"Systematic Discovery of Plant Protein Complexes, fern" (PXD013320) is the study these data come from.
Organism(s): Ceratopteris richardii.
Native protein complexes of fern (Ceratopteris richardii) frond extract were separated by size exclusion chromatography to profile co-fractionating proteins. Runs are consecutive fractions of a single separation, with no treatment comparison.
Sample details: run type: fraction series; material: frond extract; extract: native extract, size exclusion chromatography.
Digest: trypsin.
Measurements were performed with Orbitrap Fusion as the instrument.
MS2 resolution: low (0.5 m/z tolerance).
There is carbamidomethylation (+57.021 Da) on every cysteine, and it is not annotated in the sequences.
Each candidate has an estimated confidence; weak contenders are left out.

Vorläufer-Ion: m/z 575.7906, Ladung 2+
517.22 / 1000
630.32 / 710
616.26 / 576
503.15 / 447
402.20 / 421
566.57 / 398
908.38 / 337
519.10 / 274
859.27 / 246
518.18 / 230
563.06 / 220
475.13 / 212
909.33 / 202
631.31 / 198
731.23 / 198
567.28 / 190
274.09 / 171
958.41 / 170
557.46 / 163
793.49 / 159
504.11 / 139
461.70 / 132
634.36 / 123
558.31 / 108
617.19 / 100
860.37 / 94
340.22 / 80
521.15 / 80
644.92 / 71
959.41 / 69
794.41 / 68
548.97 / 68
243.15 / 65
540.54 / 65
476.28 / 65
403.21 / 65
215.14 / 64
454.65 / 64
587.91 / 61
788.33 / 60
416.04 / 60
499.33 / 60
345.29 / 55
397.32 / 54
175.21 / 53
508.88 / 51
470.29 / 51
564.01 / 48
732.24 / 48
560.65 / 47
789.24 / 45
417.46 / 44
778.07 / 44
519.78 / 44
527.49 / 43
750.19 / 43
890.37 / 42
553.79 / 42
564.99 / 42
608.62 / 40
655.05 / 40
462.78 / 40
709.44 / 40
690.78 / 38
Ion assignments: y(1) +R (175.21); y(2) +V (274.09); y(3) +A (345.29); y(4) +G (402.20); y(5) +D (517.22); y(6) +L (630.32); y(7) +Y (793.49); y(7)++ (397.32); y(8) +D (908.38); y(8)++ (454.65); b(2) +EL (243.15); b(4) +DY (521.15); b(5) +L (634.36); y(8)-H2O (890.37); b(3)-H2O (340.22); b(4)-H2O (503.15); b(5)-H2O (616.26); b(6)-H2O (731.23); b(7)-H2O (788.33); b(8)-H2O (859.27); b(9)-H2O (958.41); a(2) (215.14); precursor-H2O++ (566.57); y(4) iso1 (403.21); b(4)-H2O iso1 (504.11); y(5) iso1 (518.18); b(5)-H2O iso1 (617.19); y(6) iso1 (631.31); b(6)-H2O iso1 (732.24); y(7) iso1 (794.41); b(8)-H2O iso1 (860.37); y(8) iso1 (909.33); b(9)-H2O iso1 (959.41)
Proposed peptides:
* ELDYLDGAVR: 99%
Elemental formula: C50H79N13O18 | Error: +0.0 ppm | Intensity explained: 73% | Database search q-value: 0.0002 | Protein's organism: Ceratopteris richardii | Neutral mass: 1149.567 Da